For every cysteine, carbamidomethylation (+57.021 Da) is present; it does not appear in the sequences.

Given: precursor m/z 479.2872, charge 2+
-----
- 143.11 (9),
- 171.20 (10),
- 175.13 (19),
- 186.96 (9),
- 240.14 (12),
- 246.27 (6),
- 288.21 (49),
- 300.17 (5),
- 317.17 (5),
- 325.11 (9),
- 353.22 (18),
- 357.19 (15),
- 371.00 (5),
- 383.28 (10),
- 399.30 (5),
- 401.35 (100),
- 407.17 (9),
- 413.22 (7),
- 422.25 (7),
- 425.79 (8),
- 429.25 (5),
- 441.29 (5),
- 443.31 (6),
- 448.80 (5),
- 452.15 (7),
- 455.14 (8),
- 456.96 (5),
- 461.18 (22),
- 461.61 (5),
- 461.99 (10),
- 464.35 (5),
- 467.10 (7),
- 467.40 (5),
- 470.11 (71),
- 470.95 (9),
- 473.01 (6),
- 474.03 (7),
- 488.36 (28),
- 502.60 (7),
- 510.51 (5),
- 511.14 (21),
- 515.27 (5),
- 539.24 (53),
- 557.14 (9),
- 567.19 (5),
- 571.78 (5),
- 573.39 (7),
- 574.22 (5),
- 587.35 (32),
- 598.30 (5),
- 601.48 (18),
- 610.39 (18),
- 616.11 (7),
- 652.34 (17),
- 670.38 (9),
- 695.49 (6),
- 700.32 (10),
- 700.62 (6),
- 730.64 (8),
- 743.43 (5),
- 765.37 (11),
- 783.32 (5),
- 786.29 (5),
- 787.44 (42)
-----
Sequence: GLGELSLLR
Conf.: 99%
PTMs: none | Chemical formula: C42H76N12O13 | Calculated mass: 956.5655 Da | Precursor error: -5.9 ppm | Share of listed intensity explained: 54% | Species: Prymnesium parvum | Stretches of unproven order: G1-L2, G3-E4
Labelled peaks: y3 (401.35); prec-H2O^2 (470.11); b6-H2O (539.24); y2 (288.21); y7 (787.44); y4 (488.36); y1 (175.13); y5 (601.48); b7-H2O (652.34); b4 (357.19); b8-H2O (765.37); y3-H2O (383.28); b2 (171.20); a2 (143.11); b7 (670.38)

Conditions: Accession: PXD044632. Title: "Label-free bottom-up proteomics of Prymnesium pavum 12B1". This sample is of Prymnesium parvum origin. Experimental condition: strain: 12B1; material: lyophilized cell pellet; extract: tryptic peptides (urea/SDS lysate). The peptides come from proteins digested with trypsin. MS2 spectra: CID, acquired on Orbitrap Fusion. The fragment scans are low resolution (about ±0.5 m/z).